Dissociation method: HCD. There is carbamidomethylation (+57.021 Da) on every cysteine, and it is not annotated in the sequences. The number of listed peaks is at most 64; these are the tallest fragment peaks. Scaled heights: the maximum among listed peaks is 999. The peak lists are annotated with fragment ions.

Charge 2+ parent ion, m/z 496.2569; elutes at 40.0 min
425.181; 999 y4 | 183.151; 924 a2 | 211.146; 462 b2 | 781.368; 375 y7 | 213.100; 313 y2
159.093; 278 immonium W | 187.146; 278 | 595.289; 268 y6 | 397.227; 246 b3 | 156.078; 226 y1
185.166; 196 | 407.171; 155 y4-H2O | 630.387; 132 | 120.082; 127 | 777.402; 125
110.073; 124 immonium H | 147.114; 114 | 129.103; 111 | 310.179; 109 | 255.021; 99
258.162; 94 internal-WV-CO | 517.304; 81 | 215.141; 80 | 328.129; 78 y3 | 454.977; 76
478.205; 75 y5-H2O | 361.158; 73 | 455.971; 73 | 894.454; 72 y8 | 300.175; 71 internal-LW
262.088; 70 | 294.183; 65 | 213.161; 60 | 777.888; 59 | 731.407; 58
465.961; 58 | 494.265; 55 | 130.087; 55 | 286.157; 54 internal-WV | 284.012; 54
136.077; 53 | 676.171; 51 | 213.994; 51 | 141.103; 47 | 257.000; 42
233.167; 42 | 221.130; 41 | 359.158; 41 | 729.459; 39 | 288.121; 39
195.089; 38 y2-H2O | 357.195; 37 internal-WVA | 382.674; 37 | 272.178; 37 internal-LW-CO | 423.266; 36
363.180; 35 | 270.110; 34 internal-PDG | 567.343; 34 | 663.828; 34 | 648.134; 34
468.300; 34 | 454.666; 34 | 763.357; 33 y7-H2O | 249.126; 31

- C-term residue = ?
  Histidine (H).

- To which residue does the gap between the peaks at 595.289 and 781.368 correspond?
  Between the peaks lies a gap of 186.079, matching tryptophan (W), for which the residue mass is 186.079.

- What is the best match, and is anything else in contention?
  PLWVAPDGH (confidence 99%)

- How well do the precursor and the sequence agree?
  That is an error of +7.0 ppm, since the calculated m/z is 496.2534.

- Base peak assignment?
  mz=425.181; ion=y4; description=the last 4 residues (PDGH), charge 1+